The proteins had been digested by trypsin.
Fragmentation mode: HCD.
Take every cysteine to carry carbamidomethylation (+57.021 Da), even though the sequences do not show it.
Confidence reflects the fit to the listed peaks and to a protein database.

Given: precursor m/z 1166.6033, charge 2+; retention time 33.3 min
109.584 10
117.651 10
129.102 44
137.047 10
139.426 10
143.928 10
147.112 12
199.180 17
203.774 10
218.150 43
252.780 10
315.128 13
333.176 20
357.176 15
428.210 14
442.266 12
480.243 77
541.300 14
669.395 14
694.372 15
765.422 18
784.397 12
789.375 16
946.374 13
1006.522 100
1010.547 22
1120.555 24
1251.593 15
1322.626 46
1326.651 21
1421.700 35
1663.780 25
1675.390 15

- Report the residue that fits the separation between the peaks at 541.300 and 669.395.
  The two peaks differ by 128.095; this matches lysine (K), residue mass 128.095.

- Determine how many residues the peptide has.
  Its length is 22 residues.

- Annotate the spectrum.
  y1-H2O at 129.10; y1 at 147.11; a2 at 199.18; y2 at 218.15; int. GDAA at 315.13; y3 at 333.18; int. IGDA at 357.18; y4 at 480.24; b6 at 541.30; b7 at 669.40; y6 at 694.37; b8-H2O at 765.42; y9 at 1006.52; b10 at 1010.55; y10 at 1120.56; y11 at 1251.59; y12 at 1322.63; b13 at 1326.65; y13 at 1421.70; y15 at 1663.78

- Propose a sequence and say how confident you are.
  LIGDAAKNQVAMNPTNTIFDAK (almost certain, 99%)

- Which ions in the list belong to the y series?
  y1, y2, y3, y4, y6, y9, y10, y11, y12, y13 and y15.

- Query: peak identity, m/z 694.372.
  What appears at m/z 694.372 is y6, namely the last 6 residues (TIFDAK), charge 1+.